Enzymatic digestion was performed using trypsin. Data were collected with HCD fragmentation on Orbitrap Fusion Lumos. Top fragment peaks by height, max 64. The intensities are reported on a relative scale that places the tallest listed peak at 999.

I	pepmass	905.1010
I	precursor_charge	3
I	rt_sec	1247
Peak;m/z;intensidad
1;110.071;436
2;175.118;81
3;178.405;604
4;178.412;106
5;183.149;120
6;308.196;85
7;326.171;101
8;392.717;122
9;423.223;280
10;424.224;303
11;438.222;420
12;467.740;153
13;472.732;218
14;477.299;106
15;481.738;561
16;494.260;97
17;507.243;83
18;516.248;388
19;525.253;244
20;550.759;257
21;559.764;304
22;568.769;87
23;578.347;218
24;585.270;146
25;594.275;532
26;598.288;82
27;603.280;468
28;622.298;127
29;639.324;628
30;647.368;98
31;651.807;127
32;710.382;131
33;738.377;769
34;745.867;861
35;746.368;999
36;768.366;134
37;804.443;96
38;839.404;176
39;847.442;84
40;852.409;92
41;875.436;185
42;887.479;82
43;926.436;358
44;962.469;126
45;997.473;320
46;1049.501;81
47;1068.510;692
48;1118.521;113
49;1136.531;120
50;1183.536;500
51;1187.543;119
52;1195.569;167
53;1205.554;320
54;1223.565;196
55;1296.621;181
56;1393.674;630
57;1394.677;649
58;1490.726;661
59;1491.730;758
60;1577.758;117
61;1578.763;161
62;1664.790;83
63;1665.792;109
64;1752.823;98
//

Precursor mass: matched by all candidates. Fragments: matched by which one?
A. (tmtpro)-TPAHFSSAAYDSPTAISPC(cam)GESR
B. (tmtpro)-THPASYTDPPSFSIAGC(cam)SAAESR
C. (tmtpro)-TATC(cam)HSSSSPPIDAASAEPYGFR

Choice C, (tmtpro)-TATC(cam)HSSSSPPIDAASAEPYGFR. Compare the matched b and y ions: 1 for A, 1 for B and 26 for C.

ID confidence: secure, 99%
Annotation: 110.07 imm. H, 175.12 y1, 308.20 PPI internal, 326.17 PID internal, 423.22 PPID internal, 438.22 b5^2, 472.73 b6-18^2, 477.30 b2, 481.74 b6^2, 494.26 PPIDA internal, 516.25 b7-18^2, 525.25 b7^2, 559.76 b8-18^2, 568.77 b8^2, 578.35 b3, 603.28 b9-18^2, 622.30 y5-17, 639.32 y5, 651.81 b10-18^2, 710.38 a4, 738.38 b4, 745.87 y14^2, 746.37 y14^2 iso1, 768.37 y6, 839.40 y7, 847.44 a5, 875.44 b5, 926.44 y8, 962.47 b6, 997.47 y9, 1049.50 b7, 1068.51 y10, 1118.52 b8-18, 1136.53 b8, 1183.54 y11, 1187.54 b21-18^2, 1195.57 a9, 1205.55 b9-18, 1223.57 b9, 1296.62 y12, 1393.67 y13, 1394.68 y13 iso1, 1490.73 y14, 1491.73 y14 iso1, 1577.76 y15, 1578.76 y15 iso1, 1664.79 y16, 1665.79 y16 iso1